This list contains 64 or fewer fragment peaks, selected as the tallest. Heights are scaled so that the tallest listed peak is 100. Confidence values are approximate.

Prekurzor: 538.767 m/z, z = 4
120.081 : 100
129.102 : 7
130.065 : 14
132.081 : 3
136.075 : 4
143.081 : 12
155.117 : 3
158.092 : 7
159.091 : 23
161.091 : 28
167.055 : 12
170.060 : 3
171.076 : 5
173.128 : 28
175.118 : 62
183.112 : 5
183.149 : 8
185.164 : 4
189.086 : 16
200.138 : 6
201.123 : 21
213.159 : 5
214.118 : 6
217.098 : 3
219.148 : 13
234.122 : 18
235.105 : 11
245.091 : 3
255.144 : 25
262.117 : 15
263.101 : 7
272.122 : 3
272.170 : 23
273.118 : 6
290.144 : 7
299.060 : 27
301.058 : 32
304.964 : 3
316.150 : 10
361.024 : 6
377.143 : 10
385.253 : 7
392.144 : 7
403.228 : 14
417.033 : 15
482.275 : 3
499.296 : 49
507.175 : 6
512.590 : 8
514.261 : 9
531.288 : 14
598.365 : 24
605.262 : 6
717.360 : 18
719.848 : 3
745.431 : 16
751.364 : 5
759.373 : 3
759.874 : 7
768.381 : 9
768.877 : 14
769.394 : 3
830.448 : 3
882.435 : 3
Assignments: y1+ (175.12), y2+ (290.14), y3+ (403.23), y4+ (531.29), y5+ (717.36), y6+ (830.45), y11++ (719.85), y12++ (768.38), y14++ (882.44), b2+ (189.09), y1-NH3+ (158.09), y2-NH3+ (273.12), y4-NH3+ (514.26), y12-H2O++ (759.37), b2-H2O+ (171.08), b3-H2O+ (272.12), a2+ (161.09), internal TVD (316.15), immonium W (159.09), y12++ M+1 (768.88)
Leading candidate: TSTVDLPIESQLLWQLDR plus a calcium ion in place of two protons (+37.947 Da), site not determined (strong)
Protein: Heat shock 70 kDa protein 4 (Hspa4, Q571M2) | Protein positions: 664-681 | Taxon: Mus musculus

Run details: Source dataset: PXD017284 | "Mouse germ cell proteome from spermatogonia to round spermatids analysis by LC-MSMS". Sample source (organism): Mus musculus. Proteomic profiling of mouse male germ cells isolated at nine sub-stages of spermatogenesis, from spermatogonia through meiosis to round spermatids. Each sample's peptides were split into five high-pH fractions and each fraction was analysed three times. Recorded for this sample: material: male germ cells; fraction: fraction 3. Protein cleavage by trypsin. The peptide ions were fragmented by HCD; the mass spectrometer was Q Exactive HF.